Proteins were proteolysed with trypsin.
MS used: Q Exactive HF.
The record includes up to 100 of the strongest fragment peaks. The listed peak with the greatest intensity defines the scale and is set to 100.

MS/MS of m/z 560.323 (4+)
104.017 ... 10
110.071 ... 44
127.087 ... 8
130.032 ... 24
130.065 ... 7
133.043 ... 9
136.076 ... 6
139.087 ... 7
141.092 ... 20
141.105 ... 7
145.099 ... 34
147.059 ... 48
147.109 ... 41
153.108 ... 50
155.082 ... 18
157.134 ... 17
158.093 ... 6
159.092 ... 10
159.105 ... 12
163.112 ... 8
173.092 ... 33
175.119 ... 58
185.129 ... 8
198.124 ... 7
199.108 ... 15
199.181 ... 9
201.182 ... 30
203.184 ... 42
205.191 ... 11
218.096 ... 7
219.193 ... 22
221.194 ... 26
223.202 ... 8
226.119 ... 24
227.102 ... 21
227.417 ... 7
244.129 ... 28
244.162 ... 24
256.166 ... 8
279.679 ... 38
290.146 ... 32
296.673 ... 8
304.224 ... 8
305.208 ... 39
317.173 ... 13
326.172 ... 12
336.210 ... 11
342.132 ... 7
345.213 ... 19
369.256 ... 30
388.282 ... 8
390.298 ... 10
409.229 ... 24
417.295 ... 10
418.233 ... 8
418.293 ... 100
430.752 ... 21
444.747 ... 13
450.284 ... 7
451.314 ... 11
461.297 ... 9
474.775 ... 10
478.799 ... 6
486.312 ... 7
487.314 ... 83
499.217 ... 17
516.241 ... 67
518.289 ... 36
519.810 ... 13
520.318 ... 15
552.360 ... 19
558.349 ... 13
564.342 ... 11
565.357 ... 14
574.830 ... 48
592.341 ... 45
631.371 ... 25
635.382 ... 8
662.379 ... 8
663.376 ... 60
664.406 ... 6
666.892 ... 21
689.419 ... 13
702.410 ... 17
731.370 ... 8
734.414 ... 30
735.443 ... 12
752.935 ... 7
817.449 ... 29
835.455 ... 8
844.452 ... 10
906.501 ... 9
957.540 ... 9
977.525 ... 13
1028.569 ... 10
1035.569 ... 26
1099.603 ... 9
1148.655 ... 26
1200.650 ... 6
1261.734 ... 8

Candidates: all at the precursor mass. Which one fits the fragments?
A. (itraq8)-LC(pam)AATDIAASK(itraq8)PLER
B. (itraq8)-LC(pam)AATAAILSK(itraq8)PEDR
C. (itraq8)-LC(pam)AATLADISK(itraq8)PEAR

Chosen: B ((itraq8)-LC(pam)AATAAILSK(itraq8)PEDR). Looking at matched b and y ions, we get 9 for A, 20 for B and 8 for C.

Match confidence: high, 90%
Annotation: y1-NH3 = 158.093 | y1 = 175.119 | int. AAT-H2O = 226.119 | int. AAT = 244.129 | int. AAI = 256.166 | y2 = 290.146 | a1 = 390.298 | b1 = 418.293 | y5^2+ = 474.775 | y4-NH3 = 499.217 | y4 = 516.241 | y6^2+ = 518.289 | a2 = 564.342 | y7^2+ = 574.830 | b2 = 592.341 | y8^2+ = 631.371 | a3 = 635.382 | b3 = 663.376 | y9^2+ = 666.892 | y10^2+ = 702.410 | b4 = 734.414 | y11^2+ = 752.935 | b5-H2O = 817.449 | b5 = 835.455 | b6 = 906.501 | b7 = 977.525 | y6 = 1035.569 | y7 = 1148.655 | y8 = 1261.734